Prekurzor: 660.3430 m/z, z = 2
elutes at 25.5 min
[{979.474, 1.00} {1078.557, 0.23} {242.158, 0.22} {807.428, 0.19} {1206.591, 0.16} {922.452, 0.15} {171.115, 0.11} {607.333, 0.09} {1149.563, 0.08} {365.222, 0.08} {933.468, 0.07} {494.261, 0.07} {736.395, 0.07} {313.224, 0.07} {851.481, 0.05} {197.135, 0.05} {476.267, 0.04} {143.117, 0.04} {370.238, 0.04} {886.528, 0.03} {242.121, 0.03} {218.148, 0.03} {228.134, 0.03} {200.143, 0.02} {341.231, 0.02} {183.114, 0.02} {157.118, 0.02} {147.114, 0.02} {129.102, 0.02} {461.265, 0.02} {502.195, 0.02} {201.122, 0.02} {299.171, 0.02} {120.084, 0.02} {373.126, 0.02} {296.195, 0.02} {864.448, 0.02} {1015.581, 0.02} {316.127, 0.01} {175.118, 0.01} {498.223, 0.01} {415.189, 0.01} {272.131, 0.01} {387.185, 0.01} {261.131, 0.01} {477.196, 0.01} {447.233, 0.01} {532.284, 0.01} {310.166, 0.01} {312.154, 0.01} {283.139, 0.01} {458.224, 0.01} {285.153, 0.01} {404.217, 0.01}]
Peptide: IGFEYERLHR - 25% or IGATVSSLPE[Methyl]GM[Oxidation]K - 25%
Measured neutral mass: 1318.671 Da
Fragment assignments (first sequence):
175.12 → y(1)+
1149.56 → y(8)+
1206.59 → y(9)+
171.12 → b(2)+
447.23 → b(4)+
143.12 → a(2)+

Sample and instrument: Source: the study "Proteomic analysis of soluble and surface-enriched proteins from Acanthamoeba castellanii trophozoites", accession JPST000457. Sample conditions: organism: Acanthamoeba castellanii; material: trophozoite cells; method: SDS-PAGE gel bands, nanoESI LC-MS/MS. The protease here was trypsin.